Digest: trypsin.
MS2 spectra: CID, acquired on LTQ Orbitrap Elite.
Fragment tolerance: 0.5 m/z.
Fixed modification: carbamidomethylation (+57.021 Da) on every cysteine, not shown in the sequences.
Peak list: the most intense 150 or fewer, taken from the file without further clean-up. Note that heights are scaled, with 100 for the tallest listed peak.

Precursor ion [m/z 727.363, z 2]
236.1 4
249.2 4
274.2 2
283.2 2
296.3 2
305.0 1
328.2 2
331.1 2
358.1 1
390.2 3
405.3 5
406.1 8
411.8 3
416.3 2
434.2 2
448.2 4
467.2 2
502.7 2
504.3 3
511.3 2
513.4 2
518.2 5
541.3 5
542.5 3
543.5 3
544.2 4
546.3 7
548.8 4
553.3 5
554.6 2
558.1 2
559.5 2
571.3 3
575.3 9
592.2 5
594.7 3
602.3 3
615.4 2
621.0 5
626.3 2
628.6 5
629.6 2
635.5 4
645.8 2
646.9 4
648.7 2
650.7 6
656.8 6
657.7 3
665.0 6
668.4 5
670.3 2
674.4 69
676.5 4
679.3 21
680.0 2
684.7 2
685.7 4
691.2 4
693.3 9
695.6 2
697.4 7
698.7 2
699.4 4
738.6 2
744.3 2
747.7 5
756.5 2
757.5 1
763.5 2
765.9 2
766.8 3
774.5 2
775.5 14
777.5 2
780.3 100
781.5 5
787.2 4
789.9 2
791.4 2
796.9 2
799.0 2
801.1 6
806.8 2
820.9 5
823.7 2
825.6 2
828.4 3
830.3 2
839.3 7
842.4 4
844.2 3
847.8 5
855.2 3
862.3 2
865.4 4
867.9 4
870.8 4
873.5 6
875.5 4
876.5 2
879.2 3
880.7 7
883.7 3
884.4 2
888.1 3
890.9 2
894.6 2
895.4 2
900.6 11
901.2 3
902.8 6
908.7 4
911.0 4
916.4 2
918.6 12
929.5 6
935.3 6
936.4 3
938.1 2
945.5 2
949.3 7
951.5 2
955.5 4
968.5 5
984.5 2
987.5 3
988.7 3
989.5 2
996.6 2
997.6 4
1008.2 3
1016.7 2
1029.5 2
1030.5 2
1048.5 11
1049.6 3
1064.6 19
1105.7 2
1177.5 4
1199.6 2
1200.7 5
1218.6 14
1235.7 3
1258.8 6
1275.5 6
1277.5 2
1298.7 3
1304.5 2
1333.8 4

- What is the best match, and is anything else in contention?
  YILQGVTSWGLGC (very high, 99%)

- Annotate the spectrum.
  236.1 [y2], 406.1 [y4], 592.2 [y5], 679.3 [y6], 780.3 [y7], 1064.6 [y10], 1177.5 [y11], 390.2 [b3], 518.2 [b4], 575.3 [b5], 674.4 [b6], 775.5 [b7], 1048.5 [b9], 1218.6 [b11], 331.1 [y3-H2O], 249.2 [a2], 781.5 [y7 isotope], 1049.6 [b9 isotope]

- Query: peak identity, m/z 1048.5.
  That peak, m/z 1048.5, is b9: the first 9 residues (YILQGVTSW), charge 1+.

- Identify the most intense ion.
  The identity of the m/z 780.3 peak is y7: the last 7 residues (TSWGLGC), charge 1+.

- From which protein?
  Plasminogen (PLG, P00747), residues 772 to 784 (shared; other genes: 1).

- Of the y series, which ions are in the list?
  y2, y4, y5, y6, y7, y10 and y11.